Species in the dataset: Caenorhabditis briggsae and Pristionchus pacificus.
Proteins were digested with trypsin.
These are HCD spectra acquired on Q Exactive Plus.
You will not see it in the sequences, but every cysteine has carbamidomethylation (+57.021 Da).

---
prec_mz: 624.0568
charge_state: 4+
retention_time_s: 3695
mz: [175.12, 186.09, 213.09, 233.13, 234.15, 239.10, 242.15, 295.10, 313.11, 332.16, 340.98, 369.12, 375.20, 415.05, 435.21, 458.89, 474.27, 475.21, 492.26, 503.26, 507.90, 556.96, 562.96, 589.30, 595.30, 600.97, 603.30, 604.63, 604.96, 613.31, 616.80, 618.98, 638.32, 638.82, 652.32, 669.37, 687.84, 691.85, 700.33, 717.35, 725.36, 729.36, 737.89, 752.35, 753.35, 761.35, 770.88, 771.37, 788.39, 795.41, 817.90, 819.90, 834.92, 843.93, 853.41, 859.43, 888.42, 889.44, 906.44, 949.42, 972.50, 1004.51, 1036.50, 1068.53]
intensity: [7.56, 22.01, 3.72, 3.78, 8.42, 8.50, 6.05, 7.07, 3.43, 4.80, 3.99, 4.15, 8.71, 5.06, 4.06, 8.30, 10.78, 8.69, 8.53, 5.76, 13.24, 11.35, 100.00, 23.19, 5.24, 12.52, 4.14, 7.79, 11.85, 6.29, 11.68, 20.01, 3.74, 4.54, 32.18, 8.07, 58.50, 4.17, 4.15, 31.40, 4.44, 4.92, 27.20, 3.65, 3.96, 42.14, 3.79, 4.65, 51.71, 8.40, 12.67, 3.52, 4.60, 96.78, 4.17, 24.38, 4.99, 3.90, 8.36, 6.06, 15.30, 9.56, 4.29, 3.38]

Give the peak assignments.
175.12 is y1, 375.20 is y3, 474.27 is y4, 589.30 is y5, 717.35 is y6, 788.39 is y7, 859.43 is y8, 972.50 is y9, 616.80 is b11++, 652.32 is b12++, 435.21 is b12+++, 687.84 is b13++, 458.89 is b13+++, 761.35 is b14++, 507.90 is b14+++, 817.90 is b15++, 853.41 is b16++, 700.33 is y6-NH3, 752.35 is b14-H2O++, 332.16 is internal-PYA

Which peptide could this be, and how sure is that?
VKADRDEASPYAAM[+15.9949]LAAQDVAER, secure

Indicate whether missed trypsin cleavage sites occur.
Missed cleavages: 2; C-terminal to K2 and R5.